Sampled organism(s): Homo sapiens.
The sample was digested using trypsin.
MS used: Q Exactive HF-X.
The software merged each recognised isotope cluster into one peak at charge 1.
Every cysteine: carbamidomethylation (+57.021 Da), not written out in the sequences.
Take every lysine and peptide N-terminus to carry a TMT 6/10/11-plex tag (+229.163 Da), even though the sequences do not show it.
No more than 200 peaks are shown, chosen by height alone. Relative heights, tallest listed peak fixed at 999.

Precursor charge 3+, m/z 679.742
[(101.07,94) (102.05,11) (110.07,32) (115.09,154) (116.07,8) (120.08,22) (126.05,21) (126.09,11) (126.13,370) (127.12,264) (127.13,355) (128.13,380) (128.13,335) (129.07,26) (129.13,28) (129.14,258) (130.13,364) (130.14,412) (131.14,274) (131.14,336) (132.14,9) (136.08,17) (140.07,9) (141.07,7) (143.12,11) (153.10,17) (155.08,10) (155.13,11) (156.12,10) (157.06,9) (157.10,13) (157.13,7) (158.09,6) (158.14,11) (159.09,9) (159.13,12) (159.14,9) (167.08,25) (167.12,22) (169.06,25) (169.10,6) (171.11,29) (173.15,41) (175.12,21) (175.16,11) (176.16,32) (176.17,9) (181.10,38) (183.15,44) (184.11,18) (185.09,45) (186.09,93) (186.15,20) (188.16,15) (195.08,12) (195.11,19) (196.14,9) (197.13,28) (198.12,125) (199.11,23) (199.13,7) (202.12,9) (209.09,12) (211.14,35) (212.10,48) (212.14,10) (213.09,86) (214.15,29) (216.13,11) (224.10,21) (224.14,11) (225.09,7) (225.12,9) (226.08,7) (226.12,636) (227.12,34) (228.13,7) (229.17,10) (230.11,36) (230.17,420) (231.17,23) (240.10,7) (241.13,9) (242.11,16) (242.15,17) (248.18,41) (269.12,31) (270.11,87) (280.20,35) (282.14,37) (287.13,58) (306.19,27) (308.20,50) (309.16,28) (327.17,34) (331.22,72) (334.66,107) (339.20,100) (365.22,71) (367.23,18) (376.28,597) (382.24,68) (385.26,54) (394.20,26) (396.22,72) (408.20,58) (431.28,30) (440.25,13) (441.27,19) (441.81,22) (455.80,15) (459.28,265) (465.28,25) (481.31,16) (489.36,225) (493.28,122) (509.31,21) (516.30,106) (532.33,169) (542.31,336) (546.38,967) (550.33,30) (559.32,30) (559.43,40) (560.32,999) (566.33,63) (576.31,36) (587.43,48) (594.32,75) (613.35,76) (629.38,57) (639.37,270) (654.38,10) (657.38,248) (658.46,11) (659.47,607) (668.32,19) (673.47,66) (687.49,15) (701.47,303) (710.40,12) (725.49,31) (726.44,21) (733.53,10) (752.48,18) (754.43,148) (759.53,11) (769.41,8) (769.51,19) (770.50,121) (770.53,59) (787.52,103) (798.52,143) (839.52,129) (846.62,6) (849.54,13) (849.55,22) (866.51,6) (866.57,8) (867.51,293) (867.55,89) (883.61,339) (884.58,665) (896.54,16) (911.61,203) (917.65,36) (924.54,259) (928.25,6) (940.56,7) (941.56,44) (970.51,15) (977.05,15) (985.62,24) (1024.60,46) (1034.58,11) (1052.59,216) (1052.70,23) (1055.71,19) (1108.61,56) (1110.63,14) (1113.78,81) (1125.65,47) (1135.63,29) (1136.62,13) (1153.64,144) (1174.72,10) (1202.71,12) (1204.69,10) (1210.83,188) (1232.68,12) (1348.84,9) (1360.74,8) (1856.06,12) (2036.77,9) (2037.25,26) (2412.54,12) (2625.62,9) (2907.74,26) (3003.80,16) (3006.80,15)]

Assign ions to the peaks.
- y1 +K, 376.28
- y2 +L, 489.36
- y3 +G, 546.38
- y4 +L, 659.47
- y5 +Q, 787.52
- y6 +P, 884.58
- y7 +T, 985.62
- b1 +T, 331.22
- b2 +Q, 459.28
- b3 +T, 560.32
- b4 +P, 657.38
- b5 +P, 754.43
- b6 +L, 867.51
- b7 +G, 924.54
- b8 +Q, 1052.59
- b9 +T, 1153.64
- y5-NH3, 770.50
- y6-NH3, 867.55
- b2-H2O, 441.27
- b3-H2O, 542.31
- b4-H2O, 639.37
- b8-H2O, 1034.58
- b9-H2O, 1135.63
- b10-H2O, 1232.68
- b11-H2O, 1360.74
- a2, 431.28
- a3, 532.33
- a4, 629.38
- a6, 839.52
- a7, 896.54
- a8, 1024.60
- a9, 1125.65
- internal LG-CO, 143.12
- internal GQ-CO, 158.09
- internal PP-CO, 167.12
- internal LG, 171.11
- internal TP-H2O, 181.10
- internal PL-CO, 183.15
- internal GQ, 186.09
- internal PP, 195.11
- internal PQ-CO, 198.12
- internal TP, 199.11
- internal QT-CO, 202.12
- internal PL, 211.14
- internal QT-H2O, 212.10
- internal QL-CO, 214.15
- internal PQ, 226.12
- internal QT, 230.11
- internal QL, 242.15
- internal GQT-H2O, 269.12
- internal GQT, 287.13
- internal PPL, 308.20
- internal QTP-H2O, 309.16
- internal QTP, 327.17
- internal PQL, 339.20
- internal PPLG, 365.22
- internal PLGQ, 396.22
- internal TPQL, 440.25
- internal PPLGQ, 493.28
- internal PQLGL, 509.31
- internal PPLGQT, 594.32
- imm Q, 101.07
- intact tag, 230.17
- tag reporter, 126.13
- tag reporter, 127.12
- tag reporter, 127.13
- tag reporter, 128.13
- tag reporter, 128.13
- tag reporter, 129.13
- tag reporter, 129.14
- tag reporter, 130.13
- tag reporter, 130.14
- tag reporter, 131.14
- tag reporter, 131.14
- tag reporter M+1, 132.14
- internal PQ-CO M+1, 199.13
- internal PQ M+1, 227.12
- intact tag M+1, 231.17
- b9-H2O M+1, 1136.62

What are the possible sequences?
TQTPPLGQTPQLGLK
Assignment confidence: 99%

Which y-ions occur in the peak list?
y1, y2, y3, y4, y5, y6 and y7.